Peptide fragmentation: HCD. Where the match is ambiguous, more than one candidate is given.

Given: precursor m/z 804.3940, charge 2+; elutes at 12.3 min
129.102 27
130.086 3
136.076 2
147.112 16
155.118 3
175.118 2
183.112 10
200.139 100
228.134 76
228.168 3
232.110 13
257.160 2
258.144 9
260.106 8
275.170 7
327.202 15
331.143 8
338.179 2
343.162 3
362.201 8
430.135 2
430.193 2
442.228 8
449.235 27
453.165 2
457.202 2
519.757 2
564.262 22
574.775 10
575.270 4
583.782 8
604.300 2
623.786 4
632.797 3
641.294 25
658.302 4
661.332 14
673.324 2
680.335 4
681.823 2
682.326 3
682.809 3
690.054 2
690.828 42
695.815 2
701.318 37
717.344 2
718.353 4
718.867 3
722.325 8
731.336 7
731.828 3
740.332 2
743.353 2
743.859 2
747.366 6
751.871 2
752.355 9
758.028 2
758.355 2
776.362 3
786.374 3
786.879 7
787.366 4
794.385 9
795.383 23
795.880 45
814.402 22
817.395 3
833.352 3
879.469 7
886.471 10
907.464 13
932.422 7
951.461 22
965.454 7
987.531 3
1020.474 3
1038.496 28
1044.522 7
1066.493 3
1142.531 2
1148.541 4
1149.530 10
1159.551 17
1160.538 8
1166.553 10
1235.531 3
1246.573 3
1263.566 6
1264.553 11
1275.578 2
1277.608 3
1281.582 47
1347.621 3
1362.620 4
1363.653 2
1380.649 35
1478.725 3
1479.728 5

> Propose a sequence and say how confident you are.
NIVDQSHLHDSSQK
Chance of being right: 0.99

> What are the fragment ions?
y1 147.112 | y2 275.170 | y3 362.201 | y4 449.235 | y5 564.262 | y6 701.318 | y7 814.402 | y8 951.461 | y9 1038.496 | y9++ 519.757 | y10 1166.553 | y10++ 583.782 | y11 1281.582 | y11++ 641.294 | y12 1380.649 | y12++ 690.828 | y13++ 747.366 | b2 228.134 | b3 327.202 | b4 442.228 | b7 794.385 | b8 907.464 | b9 1044.522 | b10 1159.551 | b11 1246.573 | b11++ 623.786 | b13++ 731.336 | y1-H2O 129.102 | y1-NH3 130.086 | y2-H2O 257.160 | y2-NH3 258.144 | y9-H2O 1020.474 | y10-H2O 1148.541 | y10-NH3 1149.530 | y10-H2O++ 574.775 | y10-NH3++ 575.270 | y11-H2O 1263.566 | y11-NH3 1264.553 | y12-H2O 1362.620 | y12-H2O++ 681.823 | b7-H2O 776.362 | b10-NH3 1142.531 | b12-H2O++ 658.302 | b13-H2O++ 722.325 | a2 200.139 | a8 879.469 | p-H2O++ 795.383 | p-NH3++ 795.880 | int. SHL 338.179 | int. VDQ 343.162 | int. VDQS 430.193 | y12-H2O++ isotope 682.326

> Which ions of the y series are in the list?
y1, y2, y3, y4, y5, y6, y7, y8, y9, y10, y11, y12 and y13.

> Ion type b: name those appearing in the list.
b2, b3, b4, b7, b8, b9, b10, b11 and b13.

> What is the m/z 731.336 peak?
What appears at m/z 731.336 is b13++, namely the first 13 residues (NIVDQSHLHDSSQ), charge 2+.